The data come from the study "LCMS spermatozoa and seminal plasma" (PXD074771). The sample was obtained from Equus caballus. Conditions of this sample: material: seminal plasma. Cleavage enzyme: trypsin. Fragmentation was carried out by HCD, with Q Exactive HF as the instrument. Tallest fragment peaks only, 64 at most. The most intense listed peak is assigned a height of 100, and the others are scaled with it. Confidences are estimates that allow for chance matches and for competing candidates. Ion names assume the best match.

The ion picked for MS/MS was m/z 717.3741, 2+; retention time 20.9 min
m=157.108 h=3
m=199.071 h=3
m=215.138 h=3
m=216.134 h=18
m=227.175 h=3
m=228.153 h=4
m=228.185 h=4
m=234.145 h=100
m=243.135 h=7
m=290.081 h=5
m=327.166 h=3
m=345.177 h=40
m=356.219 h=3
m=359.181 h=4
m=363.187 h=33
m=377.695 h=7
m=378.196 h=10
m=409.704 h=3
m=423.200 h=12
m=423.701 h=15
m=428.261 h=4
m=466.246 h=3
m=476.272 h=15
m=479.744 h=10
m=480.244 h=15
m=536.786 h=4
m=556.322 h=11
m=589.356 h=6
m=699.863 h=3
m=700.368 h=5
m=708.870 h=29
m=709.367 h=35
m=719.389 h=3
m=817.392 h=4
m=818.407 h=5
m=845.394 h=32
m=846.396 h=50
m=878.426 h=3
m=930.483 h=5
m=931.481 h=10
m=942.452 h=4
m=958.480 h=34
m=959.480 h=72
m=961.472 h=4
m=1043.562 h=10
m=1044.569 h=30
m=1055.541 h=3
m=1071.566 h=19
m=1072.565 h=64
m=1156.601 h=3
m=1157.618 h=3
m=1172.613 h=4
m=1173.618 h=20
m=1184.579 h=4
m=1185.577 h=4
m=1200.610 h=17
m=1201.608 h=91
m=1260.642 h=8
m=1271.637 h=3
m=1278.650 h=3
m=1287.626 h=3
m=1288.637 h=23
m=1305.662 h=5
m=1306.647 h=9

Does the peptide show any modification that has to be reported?
Reportable modification: yes; carbamidomethylation on C6.

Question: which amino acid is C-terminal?
Residue: lysine (K).

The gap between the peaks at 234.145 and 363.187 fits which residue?
The residue mass of glutamate (E) is 129.043, which matches the gap of 129.042.

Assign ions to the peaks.
234.145 y_2
345.177 y_3-H2O
709.367 prec-NH3^2 13C
958.480 b_8
363.187 y_3
845.394 b_7
708.870 prec-NH3^2
1071.566 b_9
216.134 y_2-H2O
1200.610 b_10
476.272 y_4
423.200 b_7^2
556.322 b_5
1043.562 a_9
479.744 b_8^2
589.356 y_5
930.483 a_8
428.261 b_4
1172.613 a_10
1287.626 b_11
356.219 int ELI
878.426 y_7

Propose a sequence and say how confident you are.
{"RLSAQC[+57.0215]ELIESK": "confident, 99%"}